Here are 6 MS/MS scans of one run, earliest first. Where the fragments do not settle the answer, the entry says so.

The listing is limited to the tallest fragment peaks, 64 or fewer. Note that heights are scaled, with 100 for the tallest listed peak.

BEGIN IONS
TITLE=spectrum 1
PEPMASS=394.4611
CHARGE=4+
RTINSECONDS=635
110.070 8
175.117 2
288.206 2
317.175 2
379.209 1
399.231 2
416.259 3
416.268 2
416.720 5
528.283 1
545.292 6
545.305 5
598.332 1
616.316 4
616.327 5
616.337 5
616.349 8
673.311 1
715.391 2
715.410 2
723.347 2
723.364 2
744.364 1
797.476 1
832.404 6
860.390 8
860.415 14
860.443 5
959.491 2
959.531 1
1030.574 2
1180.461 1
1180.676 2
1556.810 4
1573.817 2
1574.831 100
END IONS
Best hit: no confident match
Measured neutral mass: 1573.815 Da

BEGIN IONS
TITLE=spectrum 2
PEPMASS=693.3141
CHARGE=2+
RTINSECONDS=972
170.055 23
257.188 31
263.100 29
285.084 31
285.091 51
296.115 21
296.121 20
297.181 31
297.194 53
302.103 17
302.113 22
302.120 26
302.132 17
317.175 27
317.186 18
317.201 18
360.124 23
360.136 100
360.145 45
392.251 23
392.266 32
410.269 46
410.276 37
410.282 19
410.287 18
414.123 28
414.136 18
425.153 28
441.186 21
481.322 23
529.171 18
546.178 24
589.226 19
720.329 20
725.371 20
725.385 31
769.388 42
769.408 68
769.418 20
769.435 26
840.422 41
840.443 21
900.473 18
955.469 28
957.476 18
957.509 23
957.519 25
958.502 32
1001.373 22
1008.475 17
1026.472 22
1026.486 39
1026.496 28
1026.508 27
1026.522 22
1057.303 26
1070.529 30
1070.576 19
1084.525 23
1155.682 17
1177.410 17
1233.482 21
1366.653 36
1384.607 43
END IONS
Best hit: WDEDAPAKIPDE
Estimated probability: 0.90
Elemental formula: C61H88N14O23
Protein: Calnexin (CANX, P27824)
Measured neutral mass: 1384.614 Da
Stretches of unproven order: W1-D2, P6-I9, P10-E12
Fragment ions: 360.136: y3 | 769.408: y7 | 1026.486: b9 | 955.469: y9 | 546.178: b4 | 1084.525: y10 | 302.113: b2 | 840.443: y8 | 1008.475: b9-18

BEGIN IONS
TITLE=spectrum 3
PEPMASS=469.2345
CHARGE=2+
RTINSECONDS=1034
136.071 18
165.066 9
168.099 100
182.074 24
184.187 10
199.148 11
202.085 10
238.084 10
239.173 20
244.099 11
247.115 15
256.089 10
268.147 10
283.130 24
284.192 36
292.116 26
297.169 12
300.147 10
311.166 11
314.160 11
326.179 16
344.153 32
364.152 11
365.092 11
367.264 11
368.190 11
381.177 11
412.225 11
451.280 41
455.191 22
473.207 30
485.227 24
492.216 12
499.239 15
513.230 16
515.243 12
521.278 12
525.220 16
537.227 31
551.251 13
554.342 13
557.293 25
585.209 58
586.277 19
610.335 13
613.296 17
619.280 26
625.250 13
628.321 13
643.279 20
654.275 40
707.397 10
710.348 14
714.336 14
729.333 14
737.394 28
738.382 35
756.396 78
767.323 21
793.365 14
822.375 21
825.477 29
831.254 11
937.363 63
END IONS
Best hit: GLIEGSAQY
Estimated probability: 0.75
Measured neutral mass: 936.454 Da
Fragment ions: 756.396: b8 | 654.275: y6 | 284.192: b3 | 738.382: b8-18 | 344.153: internal-GSAQ | 557.293: b6 | 182.074: y1 | 767.323: y7 | 525.220: y5 | 628.321: b7 | 610.335: b7-18 | 381.177: y3 | 364.152: y3-17

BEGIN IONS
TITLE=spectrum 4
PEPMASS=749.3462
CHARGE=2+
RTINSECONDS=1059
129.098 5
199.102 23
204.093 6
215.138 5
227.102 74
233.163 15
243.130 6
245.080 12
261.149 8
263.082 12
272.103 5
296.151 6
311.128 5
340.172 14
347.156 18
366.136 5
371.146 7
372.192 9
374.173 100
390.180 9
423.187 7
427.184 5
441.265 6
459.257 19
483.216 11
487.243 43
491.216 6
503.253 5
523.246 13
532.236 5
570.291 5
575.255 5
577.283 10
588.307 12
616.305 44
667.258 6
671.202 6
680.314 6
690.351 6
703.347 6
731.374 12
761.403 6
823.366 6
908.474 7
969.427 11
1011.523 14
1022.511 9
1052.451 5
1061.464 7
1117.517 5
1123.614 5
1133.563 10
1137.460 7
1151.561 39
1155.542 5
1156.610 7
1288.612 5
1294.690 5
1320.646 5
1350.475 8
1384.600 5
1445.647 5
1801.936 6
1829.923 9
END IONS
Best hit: IGPDGHIAFNEPGSS
Estimated probability: 0.90
Elemental formula: C65H96N18O23
Measured neutral mass: 1496.678 Da
Stretches of unproven order: G2-H6, P12-S15
Fragment ions: 616.305: b12-17^2 | 1151.561: b11 | 347.156: y4 | 577.283: b6 | 1133.563: b11-18 | 1022.511: b10 | 372.192: b8-18^2 | 908.474: b9 | 761.403: b8 | 690.351: b7 | 1384.600: y14 | 1288.612: b13-17 | 503.253: b10-17^2

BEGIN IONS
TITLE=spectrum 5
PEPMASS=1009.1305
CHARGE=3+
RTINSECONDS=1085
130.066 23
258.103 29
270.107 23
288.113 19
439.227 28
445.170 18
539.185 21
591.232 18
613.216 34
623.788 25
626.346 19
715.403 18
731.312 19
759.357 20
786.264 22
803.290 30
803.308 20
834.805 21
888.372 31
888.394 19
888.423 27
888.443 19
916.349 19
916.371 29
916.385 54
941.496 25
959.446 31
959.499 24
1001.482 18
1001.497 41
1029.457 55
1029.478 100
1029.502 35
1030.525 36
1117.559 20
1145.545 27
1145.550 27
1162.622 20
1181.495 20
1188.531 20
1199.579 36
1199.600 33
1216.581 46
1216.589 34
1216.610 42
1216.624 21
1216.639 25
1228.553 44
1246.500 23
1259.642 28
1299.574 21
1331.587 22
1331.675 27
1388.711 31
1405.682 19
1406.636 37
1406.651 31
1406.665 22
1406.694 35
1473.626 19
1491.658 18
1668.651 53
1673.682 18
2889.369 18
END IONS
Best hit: unidentified
Measured neutral mass: 3024.370 Da

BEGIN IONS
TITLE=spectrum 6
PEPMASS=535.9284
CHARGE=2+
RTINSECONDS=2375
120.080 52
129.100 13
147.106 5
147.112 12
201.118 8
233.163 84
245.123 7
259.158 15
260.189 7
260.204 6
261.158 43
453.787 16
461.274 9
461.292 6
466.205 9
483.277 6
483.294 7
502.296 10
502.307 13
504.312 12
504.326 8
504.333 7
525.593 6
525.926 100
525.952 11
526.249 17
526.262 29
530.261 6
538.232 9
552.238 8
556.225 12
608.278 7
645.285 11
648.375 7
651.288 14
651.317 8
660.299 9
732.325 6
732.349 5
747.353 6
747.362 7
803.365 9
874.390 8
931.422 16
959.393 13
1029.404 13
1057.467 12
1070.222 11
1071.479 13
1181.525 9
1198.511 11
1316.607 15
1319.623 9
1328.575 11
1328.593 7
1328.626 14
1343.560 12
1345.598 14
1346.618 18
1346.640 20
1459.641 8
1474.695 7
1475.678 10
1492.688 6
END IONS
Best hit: unassigned
Measured neutral mass: 1069.842 Da

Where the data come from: The origin of the sample is Homo sapiens. The sample: run type: fraction series; strain: IHW09031; material: HLA-homozygous B lymphoblastoid cells; medium: RPMI with 15% fetal bovine serum and sodium pyruvate; extract: HLA-DQ-bound peptides (SPVL3 antibody affinity eluate); fraction: RP-HPLC fraction 19. Digestion: none; peptides measured without protease treatment. Acquisition instrument: TripleTOF 5600.